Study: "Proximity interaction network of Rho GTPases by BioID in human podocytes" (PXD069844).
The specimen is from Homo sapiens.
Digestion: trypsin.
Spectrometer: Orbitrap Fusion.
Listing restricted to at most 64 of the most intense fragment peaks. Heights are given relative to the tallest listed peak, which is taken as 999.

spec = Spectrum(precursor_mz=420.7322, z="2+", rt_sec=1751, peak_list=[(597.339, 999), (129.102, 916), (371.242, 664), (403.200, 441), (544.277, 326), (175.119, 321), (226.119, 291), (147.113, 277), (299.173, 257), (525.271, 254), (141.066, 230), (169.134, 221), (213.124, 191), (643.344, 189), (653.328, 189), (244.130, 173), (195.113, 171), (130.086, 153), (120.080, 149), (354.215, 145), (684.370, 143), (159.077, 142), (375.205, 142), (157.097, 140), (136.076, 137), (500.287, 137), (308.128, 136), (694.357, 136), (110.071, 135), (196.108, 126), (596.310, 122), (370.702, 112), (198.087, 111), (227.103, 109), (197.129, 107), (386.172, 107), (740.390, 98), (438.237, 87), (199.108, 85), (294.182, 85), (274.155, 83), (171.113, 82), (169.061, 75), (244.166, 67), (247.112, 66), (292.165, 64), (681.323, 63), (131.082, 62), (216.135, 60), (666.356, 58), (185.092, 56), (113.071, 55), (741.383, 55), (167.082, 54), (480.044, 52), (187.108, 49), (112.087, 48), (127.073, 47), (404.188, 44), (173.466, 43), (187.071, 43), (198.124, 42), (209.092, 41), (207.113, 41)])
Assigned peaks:
- 175.119: y1 +R
- 371.242: y3 +PV
- 500.287: y4 +E
- 597.339: y5 +P
- 299.173: y5++
- 684.370: y6 +S
- 157.097: b1 +[Formyl]-K
- 244.130: b2 +S
- 666.356: b6
- 354.215: y3-NH3
- 226.119: b2-H2O
- 227.103: b2-NH3
- 129.102: a1
- 216.135: a2
- 167.082: SP-H2O internal
- 169.134: PV-CO internal
- 185.092: SP internal
- 197.129: PV internal
- 112.087: imm R-NH3
Likeliest peptide: [Formyl]-KSPEPVR, probability 85% / KS[Formyl]PEPVR, probability 5%
Same sequence; the site is what is uncertain.
Molecular formula: C36H61N11O12 | Calculated mass: 839.4501 Da | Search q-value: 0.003 | Source protein: CCN family member 1 (CCN1, O00622) | Location: 291-297 | Species: Homo sapiens | Neutral mass: 839.450 Da | Order not fixed by the main ion series: P5-V6